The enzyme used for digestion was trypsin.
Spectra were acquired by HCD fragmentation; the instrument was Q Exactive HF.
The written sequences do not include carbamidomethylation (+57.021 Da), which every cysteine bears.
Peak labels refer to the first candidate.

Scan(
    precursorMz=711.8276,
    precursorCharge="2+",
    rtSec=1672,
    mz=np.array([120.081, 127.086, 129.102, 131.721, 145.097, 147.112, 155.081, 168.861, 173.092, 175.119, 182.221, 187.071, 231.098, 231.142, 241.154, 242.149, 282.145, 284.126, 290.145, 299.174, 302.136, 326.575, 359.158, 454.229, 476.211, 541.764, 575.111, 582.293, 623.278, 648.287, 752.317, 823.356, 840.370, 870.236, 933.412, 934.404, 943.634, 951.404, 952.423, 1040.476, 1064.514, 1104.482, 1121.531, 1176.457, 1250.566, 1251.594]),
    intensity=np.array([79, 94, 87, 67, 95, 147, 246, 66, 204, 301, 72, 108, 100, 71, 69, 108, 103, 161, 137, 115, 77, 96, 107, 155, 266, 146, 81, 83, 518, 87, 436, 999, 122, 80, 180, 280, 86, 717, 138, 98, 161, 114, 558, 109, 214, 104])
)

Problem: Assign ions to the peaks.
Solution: y1 175.119; y2 290.145; y4 476.211; y5 623.278; y6 752.317; y7 823.356; y8 951.404; y9 1064.514; y10 1121.531; y11 1250.566; b2 173.092; b3 302.136; b4 359.158; y8-H2O 933.412; y8-NH3 934.404; y10-NH3 1104.482; b2-H2O 155.081; b3-H2O 284.126; b5-H2O 454.229; b6-H2O 582.293; a2 145.097; int(EG) 187.071; int(TE) 231.098; int(LQ) 242.149; immonium F 120.081

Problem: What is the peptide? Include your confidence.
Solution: ATEGLQAEFGEDR 0.99

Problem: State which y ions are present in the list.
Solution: y1, y2, y4, y5, y6, y7, y8, y9, y10 and y11.

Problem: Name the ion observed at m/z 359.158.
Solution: m/z 359.158: b4, the first 4 residues (ATEG), charge 1+.

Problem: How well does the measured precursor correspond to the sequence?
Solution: That is an error of -1.2 ppm, since the calculated m/z is 711.8284.

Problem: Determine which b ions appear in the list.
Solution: b2, b3 and b4.